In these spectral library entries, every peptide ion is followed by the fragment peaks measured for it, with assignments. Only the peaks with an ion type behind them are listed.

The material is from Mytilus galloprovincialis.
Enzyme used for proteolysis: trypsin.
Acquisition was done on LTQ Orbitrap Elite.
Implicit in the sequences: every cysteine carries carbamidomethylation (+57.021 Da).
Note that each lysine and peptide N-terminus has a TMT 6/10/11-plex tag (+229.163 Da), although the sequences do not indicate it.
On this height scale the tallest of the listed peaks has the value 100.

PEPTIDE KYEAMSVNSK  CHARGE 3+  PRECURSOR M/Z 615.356
136.0760 7 imm(Y),
230.1704 100 whole tag,
376.2753 22 y1,
463.3088 24 y2,
577.3511 42 y3,
587.4285 8 b1,
676.4196 14 y4,
763.4508 36 y5,
879.5348 17 b3,
894.4924 11 y6,
950.5681 16 b4,
965.5244 11 y7,
1081.6055 9 b5,
1168.6404 10 b6,
1257.6438 6 y9
P(correct): 0.99

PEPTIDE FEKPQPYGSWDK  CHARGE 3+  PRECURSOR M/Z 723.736
101.0702 8 imm(Q),
136.0759 7 imm(Y),
159.0919 7 imm(W),
230.1700 100 whole tag,
349.2429 5 a1,
376.2756 36 y1,
377.2367 6 b1,
478.2870 5 a2,
491.3024 11 y2,
506.2820 13 b2,
677.3845 8 y3,
821.4338 31 y5,
863.5393 8 b3,
984.4966 12 y6,
1081.5466 54 y7,
1306.6670 35 y9
P(correct): 0.99

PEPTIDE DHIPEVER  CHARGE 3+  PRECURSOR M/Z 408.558
110.0714 20 imm(H),
158.0929 4 y1-NH3,
175.1189 35 y1,
199.1078 13 PE-CO internal,
201.1236 5 EV-CO internal,
227.1029 29 PE internal,
229.1190 6 EV internal,
230.1701 9 whole tag,
287.1355 10 y2-NH3,
304.1619 7 y2,
306.1610 3 y5-H2O^2+,
326.1723 6 PEV internal,
345.1972 80 b1,
403.2302 19 y3,
454.2616 47 a2,
482.2568 100 b2,
532.2742 38 y4,
629.3257 75 y5
P(correct): 0.99

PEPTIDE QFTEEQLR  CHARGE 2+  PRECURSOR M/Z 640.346
101.0706 19 imm(Q),
102.0551 18 imm(E),
120.0808 9 imm(F),
158.0923 21 y1-NH3,
175.1185 92 y1,
230.1700 91 whole tag,
271.1765 15 y2-NH3,
288.2036 11 y2,
330.2341 36 a1,
358.2288 59 b1,
399.2343 10 y3-NH3,
416.2620 49 y3,
477.3029 10 a2,
505.2967 26 b2,
507.2070 7 FTEE internal,
545.3059 34 y4,
588.3351 15 b3-H2O,
606.3451 39 b3,
674.3441 12 y5,
717.3791 19 b4-H2O,
735.3870 90 b4,
775.3929 40 y6,
836.4351 18 a5,
864.4313 80 b5,
922.4639 100 y7,
964.4894 18 a6,
992.4948 38 b6
P(correct): 0.99

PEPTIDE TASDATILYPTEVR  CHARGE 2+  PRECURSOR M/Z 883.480
136.0760 36 imm(Y),
175.1192 52 y1,
230.1697 67 whole tag,
274.1879 40 y2,
303.2225 17 a1,
331.2181 22 b1,
601.3253 35 y5,
604.3143 74 b4,
675.3522 21 b5,
776.3962 51 b6,
889.4762 49 b7,
1002.5663 60 b8,
1091.5962 26 y9,
1162.6423 100 y10,
1165.6216 35 b9
P(correct): 0.99